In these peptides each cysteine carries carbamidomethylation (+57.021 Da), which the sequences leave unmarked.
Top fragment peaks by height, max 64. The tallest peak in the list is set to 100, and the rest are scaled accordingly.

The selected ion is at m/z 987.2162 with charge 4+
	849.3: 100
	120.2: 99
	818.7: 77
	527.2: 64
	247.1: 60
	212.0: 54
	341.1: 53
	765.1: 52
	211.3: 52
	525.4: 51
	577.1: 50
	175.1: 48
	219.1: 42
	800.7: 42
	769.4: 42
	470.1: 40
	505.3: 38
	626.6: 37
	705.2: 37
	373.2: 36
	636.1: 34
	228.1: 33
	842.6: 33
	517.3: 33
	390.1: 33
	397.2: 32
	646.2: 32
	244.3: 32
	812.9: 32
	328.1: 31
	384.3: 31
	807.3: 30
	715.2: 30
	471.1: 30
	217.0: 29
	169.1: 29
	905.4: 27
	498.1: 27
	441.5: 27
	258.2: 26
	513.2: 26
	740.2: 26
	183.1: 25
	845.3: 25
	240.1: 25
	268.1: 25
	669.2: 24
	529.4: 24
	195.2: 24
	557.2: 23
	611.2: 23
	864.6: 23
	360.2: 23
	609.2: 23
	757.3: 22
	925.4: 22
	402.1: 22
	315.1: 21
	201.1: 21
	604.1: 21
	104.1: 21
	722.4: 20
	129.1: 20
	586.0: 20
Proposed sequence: VFLEDTGQDFPLMPNEESSLPAVEKEQASTEHQSR [90%]
PTMs: none
Chemical formula: C169H261N45O62S
Monoisotopic mass: 3944.8374 Da
Precursor error: -0.4 ppm
Intensity explained: 23%
Cleavages seen: 8 of 34
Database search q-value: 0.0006
Observed mass: 3944.836 Da
Residues the ladder does not order: V1-F2, E4-D5, T6-S19, L20-S29, T30-E31, Q33-S34
Ions assigned:
	849.3: 100 = ?
	120.2: 99 = F immonium
	818.7: 77 = ?
	527.2: 64 = y4
	247.1: 60 = b2
	212.0: 54 = ?
	341.1: 53 = ?
	765.1: 52 = ?
	211.3: 52 = ?
	525.4: 51 = ?
	577.1: 50 = ?
	175.1: 48 = y1
	219.1: 42 = a2
	800.7: 42 = ?
	769.4: 42 = ?
	470.1: 40 = ?
	505.3: 38 = ?
	626.6: 37 = ?
	705.2: 37 = b6 or y19(3+)
	373.2: 36 = ?
	636.1: 34 = ?
	228.1: 33 = ?
	842.6: 33 = ?
	517.3: 33 = ?
	390.1: 33 = y3
	397.2: 32 = ?
	646.2: 32 = ?
	244.3: 32 = ?
	812.9: 32 = ?
	328.1: 31 = ?
	384.3: 31 = ?
	807.3: 30 = ?
	715.2: 30 = ?
	471.1: 30 = ?
	217.0: 29 = ?
	169.1: 29 = ?
	905.4: 27 = y16(2+)
	498.1: 27 = ?
	441.5: 27 = ?
	258.2: 26 = ?
	513.2: 26 = ?
	740.2: 26 = y6-17
	183.1: 25 = ?
	845.3: 25 = ?
	240.1: 25 = ?
	268.1: 25 = ?
	669.2: 24 = ?
	529.4: 24 = ?
	195.2: 24 = ?
	557.2: 23 = ?
	611.2: 23 = ?
	864.6: 23 = ?
	360.2: 23 = b3
	609.2: 23 = ?
	757.3: 22 = y6
	925.4: 22 = ?
	402.1: 22 = ?
	315.1: 21 = ?
	201.1: 21 = ?
	604.1: 21 = b5
	104.1: 21 = M immonium
	722.4: 20 = ?
	129.1: 20 = ?
	586.0: 20 = ?

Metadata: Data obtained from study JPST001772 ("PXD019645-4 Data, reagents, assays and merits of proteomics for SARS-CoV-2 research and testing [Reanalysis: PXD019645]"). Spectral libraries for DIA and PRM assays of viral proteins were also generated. Cell lysates digested, fractionated, analysed by LC-MS/MS on an Orbitrap Fusion Lumos. Cleaved with trypsin. Instrument: Orbitrap Fusion Lumos. The fragment scans are low resolution (about ±0.5 m/z).